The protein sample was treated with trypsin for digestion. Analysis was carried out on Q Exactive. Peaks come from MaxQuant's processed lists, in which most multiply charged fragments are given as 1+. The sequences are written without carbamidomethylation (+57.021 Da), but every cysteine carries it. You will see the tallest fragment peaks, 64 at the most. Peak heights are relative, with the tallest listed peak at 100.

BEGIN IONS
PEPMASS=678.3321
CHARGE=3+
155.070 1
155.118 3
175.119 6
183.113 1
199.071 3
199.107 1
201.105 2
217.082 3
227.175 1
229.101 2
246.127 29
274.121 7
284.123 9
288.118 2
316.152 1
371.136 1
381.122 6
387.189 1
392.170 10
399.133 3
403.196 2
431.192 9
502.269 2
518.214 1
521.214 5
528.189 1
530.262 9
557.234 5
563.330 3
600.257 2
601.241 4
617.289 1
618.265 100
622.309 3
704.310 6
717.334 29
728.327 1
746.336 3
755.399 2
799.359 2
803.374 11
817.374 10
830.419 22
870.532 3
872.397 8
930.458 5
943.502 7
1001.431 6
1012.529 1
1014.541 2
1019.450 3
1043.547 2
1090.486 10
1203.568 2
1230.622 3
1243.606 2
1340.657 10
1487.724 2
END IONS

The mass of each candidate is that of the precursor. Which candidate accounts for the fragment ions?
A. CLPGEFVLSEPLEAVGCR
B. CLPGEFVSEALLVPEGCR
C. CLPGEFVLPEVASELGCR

It's B: CLPGEFVSEALLVPEGCR.

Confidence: 99%
Annotation:
* 175.119 = y1
* 199.071 = internal SE-H2O
* 217.082 = internal SE
* 227.175 = internal LL
* 246.127 = a2
* 274.121 = b2
* 284.123 = internal PGE
* 288.118 = internal SEA
* 316.152 = internal VSE
* 387.189 = internal VSEA
* 392.170 = y3
* 431.192 = internal PGEF
* 521.214 = y4
* 530.262 = internal PGEFV
* 557.234 = b5
* 600.257 = y5-H2O
* 601.241 = y5-NH3
* 617.289 = internal PGEFVS
* 618.265 = y5
* 704.310 = b6
* 717.334 = y6
* 803.374 = b7
* 830.419 = y7
* 872.397 = b8-H2O
* 943.502 = y8
* 1001.431 = b9-H2O
* 1014.541 = y9
* 1019.450 = b9
* 1090.486 = b10
* 1203.568 = b11
* 1230.622 = y11